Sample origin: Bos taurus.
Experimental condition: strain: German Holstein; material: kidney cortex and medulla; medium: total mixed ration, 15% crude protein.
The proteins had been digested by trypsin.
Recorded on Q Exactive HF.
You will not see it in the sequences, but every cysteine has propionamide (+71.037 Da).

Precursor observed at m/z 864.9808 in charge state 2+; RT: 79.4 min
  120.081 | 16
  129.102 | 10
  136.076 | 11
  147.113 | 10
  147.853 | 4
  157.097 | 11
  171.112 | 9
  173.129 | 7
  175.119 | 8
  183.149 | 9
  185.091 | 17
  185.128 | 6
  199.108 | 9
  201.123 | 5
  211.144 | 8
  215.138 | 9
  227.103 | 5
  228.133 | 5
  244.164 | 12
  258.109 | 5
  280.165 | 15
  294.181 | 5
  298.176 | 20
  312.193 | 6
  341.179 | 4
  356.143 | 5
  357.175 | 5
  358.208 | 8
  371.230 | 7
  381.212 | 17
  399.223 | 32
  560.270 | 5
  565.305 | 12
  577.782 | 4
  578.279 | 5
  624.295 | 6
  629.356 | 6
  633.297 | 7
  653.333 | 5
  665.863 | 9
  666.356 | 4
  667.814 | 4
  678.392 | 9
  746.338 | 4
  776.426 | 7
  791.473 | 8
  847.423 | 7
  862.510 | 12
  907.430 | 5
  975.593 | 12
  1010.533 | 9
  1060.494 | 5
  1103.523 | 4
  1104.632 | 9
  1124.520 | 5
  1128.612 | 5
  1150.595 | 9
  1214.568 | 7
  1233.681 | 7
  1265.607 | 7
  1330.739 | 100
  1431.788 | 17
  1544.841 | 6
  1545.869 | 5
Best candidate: SPITPEELALIYNLR
Conf.: 99%
Molecular formula: C79H129N19O24
Precursor mass error: +0.7 ppm
Explained intensity: 66%
Bond coverage: 11 of 14
Protein match: Small ribosomal subunit protein mS29 (DAP3, P82922)
Species: Bos taurus
Observed mass: 1727.947 Da
Order not fixed by the main ion series: S1-P2, Y12-L14
Assigned peaks:
  120.081 | 16 = n/a
  129.102 | 10 = n/a
  136.076 | 11 = imm. Y
  147.113 | 10 = n/a
  147.853 | 4 = n/a
  157.097 | 11 = a2
  171.112 | 9 = int(TP-28)
  173.129 | 7 = n/a
  175.119 | 8 = y1
  183.149 | 9 = int(PI-28)
  185.091 | 17 = b2
  185.128 | 6 = int(LA)
  199.108 | 9 = int(TP)
  201.123 | 5 = n/a
  211.144 | 8 = int(PI)
  215.138 | 9 = int(IT)
  227.103 | 5 = int(PE)
  228.133 | 5 = int(NL)
  244.164 | 12 = n/a
  258.109 | 5 = n/a
  280.165 | 15 = b3-18
  294.181 | 5 = int(PIT-18)
  298.176 | 20 = b3
  312.193 | 6 = int(PIT)
  341.179 | 4 = n/a
  356.143 | 5 = int(PEE)
  357.175 | 5 = n/a
  358.208 | 8 = n/a
  371.230 | 7 = a4
  381.212 | 17 = b4-18
  399.223 | 32 = b4
  560.270 | 5 = n/a
  565.305 | 12 = y4
  577.782 | 4 = n/a
  578.279 | 5 = n/a
  624.295 | 6 = n/a
  629.356 | 6 = n/a
  633.297 | 7 = n/a
  653.333 | 5 = n/a
  665.863 | 9 = y11^2
  666.356 | 4 = n/a
  667.814 | 4 = n/a
  678.392 | 9 = y5
  746.338 | 4 = n/a
  776.426 | 7 = n/a
  791.473 | 8 = y6
  847.423 | 7 = n/a
  862.510 | 12 = y7
  907.430 | 5 = n/a
  975.593 | 12 = y8
  1010.533 | 9 = n/a
  1060.494 | 5 = n/a
  1103.523 | 4 = n/a
  1104.632 | 9 = y9
  1124.520 | 5 = n/a
  1128.612 | 5 = n/a
  1150.595 | 9 = n/a
  1214.568 | 7 = n/a
  1233.681 | 7 = y10
  1265.607 | 7 = n/a
  1330.739 | 100 = y11
  1431.788 | 17 = y12
  1544.841 | 6 = y13
  1545.869 | 5 = n/a